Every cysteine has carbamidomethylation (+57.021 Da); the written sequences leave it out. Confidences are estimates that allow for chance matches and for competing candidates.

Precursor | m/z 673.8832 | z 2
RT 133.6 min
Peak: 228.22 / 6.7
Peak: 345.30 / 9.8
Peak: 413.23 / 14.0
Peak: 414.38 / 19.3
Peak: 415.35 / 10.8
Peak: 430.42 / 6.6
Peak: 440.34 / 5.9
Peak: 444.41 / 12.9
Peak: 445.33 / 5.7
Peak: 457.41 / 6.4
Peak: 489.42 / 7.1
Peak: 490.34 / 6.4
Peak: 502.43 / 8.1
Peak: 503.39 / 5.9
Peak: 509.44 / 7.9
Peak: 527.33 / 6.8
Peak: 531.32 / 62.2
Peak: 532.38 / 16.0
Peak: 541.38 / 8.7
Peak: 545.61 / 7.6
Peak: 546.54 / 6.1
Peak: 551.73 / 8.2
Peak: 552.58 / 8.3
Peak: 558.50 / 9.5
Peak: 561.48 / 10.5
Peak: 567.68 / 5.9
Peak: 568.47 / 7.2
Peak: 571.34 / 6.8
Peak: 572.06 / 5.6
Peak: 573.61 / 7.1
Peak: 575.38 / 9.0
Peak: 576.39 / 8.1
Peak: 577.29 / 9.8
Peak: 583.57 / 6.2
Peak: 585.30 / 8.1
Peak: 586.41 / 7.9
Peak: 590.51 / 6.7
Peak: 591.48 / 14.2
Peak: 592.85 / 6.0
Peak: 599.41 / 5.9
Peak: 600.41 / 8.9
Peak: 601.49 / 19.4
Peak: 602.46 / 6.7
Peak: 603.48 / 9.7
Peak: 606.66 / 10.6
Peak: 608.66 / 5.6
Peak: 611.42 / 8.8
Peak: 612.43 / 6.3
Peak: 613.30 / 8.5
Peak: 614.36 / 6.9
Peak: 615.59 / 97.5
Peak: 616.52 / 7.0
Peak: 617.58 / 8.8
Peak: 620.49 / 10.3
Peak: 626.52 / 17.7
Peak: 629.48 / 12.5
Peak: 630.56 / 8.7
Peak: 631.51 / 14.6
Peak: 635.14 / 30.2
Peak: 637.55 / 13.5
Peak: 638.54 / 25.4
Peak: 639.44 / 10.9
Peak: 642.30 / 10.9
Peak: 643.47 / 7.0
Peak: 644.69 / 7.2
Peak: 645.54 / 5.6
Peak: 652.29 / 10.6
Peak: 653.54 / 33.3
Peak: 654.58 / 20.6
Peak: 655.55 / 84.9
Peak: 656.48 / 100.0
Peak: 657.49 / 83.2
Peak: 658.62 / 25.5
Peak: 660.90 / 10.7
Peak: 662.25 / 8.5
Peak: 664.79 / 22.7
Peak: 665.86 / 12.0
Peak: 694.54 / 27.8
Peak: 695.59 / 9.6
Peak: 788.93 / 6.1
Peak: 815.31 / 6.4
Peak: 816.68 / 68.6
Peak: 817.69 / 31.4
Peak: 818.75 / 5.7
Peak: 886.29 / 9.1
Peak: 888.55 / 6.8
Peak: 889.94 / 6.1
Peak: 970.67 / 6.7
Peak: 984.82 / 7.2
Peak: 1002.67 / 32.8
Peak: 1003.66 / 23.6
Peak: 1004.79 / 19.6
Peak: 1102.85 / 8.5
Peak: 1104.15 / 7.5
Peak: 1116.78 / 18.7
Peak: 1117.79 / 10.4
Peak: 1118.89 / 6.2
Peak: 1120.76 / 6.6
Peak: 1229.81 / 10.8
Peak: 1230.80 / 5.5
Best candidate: LIPDTLYSVNLV, probability 99%
Mass error: +1.9 ppm
Matched intensity: 25%
Backbone bonds with an ion: 7 of 11
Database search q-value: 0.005
Protein: Collagen alpha-1(XII) chain (COL12A1, Q99715)
Precursor neutral mass: 1345.752 Da
Cleavage: one end was not made by the enzyme
Fragment ions:
345.30  y(3) +NLV
444.41  y(4) +V
531.32  y(5) +S
694.54  y(6) +Y
1120.76  y(10)
653.54  b(6)
816.68  b(7) +Y
1002.67  b(9) +SV
1116.78  b(10) +N
1229.81  b(11) +L
984.82  b(9)-H2O
532.38  y(5) isotope
695.59  y(6) isotope
817.69  b(7) isotope
1003.66  b(9) isotope
1117.79  b(10) isotope
1230.80  b(11) isotope

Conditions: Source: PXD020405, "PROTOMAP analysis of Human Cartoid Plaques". Organism: Homo sapiens. Recorded for this sample: material: carotid atherosclerotic plaque tissue; clinical group: carotid atherosclerosis; method: SDS-PAGE in-gel tryptic digest, label-free LC-MS/MS; fraction: gel band 5. Proteins were subjected to digestion with trypsin. MS2 fragmentation method: CID. Expect fragment mass errors of up to 0.5 m/z.